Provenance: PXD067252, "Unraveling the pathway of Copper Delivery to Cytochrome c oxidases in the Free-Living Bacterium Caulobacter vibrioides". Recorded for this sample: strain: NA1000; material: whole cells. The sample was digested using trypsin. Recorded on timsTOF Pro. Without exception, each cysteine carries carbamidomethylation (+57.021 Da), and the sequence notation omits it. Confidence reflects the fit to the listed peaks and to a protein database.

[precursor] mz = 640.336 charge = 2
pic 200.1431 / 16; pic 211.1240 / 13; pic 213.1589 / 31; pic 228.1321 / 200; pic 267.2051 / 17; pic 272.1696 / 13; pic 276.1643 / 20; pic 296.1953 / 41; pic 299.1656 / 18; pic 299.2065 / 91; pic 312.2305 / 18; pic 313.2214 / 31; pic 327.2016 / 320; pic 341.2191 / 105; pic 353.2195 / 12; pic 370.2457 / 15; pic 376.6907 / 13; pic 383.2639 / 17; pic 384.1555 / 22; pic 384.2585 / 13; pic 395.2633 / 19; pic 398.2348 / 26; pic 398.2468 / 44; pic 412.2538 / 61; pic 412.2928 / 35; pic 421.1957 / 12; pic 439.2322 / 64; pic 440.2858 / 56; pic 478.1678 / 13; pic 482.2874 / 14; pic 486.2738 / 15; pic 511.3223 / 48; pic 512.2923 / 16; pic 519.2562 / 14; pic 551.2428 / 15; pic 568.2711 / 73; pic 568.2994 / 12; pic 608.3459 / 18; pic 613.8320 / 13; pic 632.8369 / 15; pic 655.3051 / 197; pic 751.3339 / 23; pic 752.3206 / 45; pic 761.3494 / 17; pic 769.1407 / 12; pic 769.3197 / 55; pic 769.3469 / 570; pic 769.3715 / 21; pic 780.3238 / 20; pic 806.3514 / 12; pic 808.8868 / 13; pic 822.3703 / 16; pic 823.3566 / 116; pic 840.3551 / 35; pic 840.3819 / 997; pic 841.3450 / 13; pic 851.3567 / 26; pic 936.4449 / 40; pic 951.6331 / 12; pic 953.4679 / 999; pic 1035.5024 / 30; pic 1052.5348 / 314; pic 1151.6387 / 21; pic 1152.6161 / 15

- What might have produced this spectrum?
  GAVVIANSEYTR, 99%

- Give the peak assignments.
  953.4679 -> y8, 840.3819 -> y7, 769.3469 -> y6, 327.2016 -> b4, 1052.5348 -> y9, 228.1321 -> b3, 655.3051 -> y5, 823.3566 -> y7-17, 299.2065 -> a4, 568.2711 -> y4, 439.2322 -> y3, 440.2858 -> b5, 511.3223 -> b6, 752.3206 -> y6-17, 936.4449 -> y8-17, 412.2928 -> a5, 213.1589 -> internal-VI, 1035.5024 -> y9-17, 751.3339 -> y6-18, 276.1643 -> y2, 383.2639 -> internal-AVVI, 822.3703 -> y7-18, 551.2428 -> y4-17

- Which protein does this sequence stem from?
  Glycosyltransferase (CCNA_01104, A0A0H3C8N1), residues 139 to 150.

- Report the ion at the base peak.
  m/z 953.4679 is labelled y8, which refers to the last 8 residues (IANSEYTR), charge 1+.

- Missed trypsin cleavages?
  The peptide contains none.